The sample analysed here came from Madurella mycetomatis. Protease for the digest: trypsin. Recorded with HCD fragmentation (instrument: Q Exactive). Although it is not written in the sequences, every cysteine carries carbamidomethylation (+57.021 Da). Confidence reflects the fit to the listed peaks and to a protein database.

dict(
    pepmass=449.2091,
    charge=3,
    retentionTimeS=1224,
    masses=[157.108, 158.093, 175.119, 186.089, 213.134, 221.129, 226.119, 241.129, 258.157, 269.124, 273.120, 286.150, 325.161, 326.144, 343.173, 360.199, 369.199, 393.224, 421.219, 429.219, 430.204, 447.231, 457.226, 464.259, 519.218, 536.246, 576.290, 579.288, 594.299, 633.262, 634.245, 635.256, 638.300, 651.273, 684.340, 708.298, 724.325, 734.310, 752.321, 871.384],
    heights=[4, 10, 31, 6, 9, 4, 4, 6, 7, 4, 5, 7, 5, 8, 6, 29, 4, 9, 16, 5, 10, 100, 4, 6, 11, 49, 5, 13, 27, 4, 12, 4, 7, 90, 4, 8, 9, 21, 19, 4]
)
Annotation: y1 +R (175.119), y3 +GQ (360.199), y4 +S (447.231), y5 +F (594.299), b2 +RT (258.157), b3 +Y (421.219), b4 +D (536.246), b5 +D (651.273), b5++ (326.144), b6 +T (752.321), y1-H2O (157.108), y1-NH3 (158.093), y2-NH3 (286.150), y3-NH3 (343.173), y4-H2O (429.219), y4-NH3 (430.204), y5-H2O (576.290), b2-NH3 (241.129), b4-NH3 (519.218), b5-H2O (633.262), b5-NH3 (634.245), b6-H2O (734.310), a3 (393.224), a6 (724.325), int(GQ) (186.089), int(SGQ) (273.120)
Best candidate: RTYDDTFSGQR (confidence 0.99)
Mods: none
Formula: C56H84N18O21
Precursor mass error: -0.3 ppm
Cleavages seen: 8 of 10
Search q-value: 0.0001
Protein's organism: Madurella mycetomatis
Observed mass: 1344.605 Da
Residues the ladder does not order: R1-T2, G9-Q10